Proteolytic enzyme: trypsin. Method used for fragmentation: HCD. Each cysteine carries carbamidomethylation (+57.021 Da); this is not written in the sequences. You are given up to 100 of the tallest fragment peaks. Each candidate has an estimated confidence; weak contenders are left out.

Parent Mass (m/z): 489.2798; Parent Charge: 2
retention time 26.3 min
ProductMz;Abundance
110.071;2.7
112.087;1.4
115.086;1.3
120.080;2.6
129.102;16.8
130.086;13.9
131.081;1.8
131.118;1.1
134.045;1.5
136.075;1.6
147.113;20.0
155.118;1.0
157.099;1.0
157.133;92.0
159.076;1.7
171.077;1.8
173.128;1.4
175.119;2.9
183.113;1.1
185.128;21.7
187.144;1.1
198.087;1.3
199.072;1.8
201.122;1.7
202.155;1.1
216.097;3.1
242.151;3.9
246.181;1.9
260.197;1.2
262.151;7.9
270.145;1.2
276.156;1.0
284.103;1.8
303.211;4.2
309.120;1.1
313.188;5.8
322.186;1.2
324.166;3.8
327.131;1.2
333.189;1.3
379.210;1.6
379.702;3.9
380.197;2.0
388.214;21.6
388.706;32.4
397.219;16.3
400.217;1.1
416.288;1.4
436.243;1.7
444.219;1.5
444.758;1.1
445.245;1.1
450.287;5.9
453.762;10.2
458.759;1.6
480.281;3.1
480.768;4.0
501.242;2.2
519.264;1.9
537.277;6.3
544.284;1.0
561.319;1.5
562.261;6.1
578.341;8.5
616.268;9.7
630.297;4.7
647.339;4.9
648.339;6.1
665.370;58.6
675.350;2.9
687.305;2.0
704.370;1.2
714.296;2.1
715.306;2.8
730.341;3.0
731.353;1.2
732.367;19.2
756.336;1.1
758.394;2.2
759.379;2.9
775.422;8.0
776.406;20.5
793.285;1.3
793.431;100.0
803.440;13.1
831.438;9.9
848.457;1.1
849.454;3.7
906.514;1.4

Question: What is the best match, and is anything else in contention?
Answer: AIQSQFRK
Posterior probability: 99%

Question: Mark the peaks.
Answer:
147.113	y1
303.211	y2
450.287	y3
578.341	y4
665.370	y5
333.189	y5++
793.431	y6
397.219	y6++
906.514	y7
453.762	y7++
185.128	b2
313.188	b3
400.217	b4
675.350	b6
831.438	b7
129.102	y1-H2O
130.086	y1-NH3
561.319	y4-NH3
648.339	y5-NH3
775.422	y6-H2O
776.406	y6-NH3
388.214	y6-H2O++
388.706	y6-NH3++
444.758	y7-H2O++
445.245	y7-NH3++
157.133	a2
480.281	p-H2O++
480.768	p-NH3++
198.087	internal-QS-H2O
216.097	internal-QS
242.151	internal-IQ
519.264	internal-SQFR
112.087	imm. R-NH3
120.080	imm. F

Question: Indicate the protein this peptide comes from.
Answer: Calmodulin regulator protein PCP4 (PCP4, P48539, Homo sapiens), residues 45 to 52; the same sequence is also encoded elsewhere (other genes: 2).

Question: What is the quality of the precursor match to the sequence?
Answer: The mass error is -0.4 ppm, as the calculated m/z is 489.2800.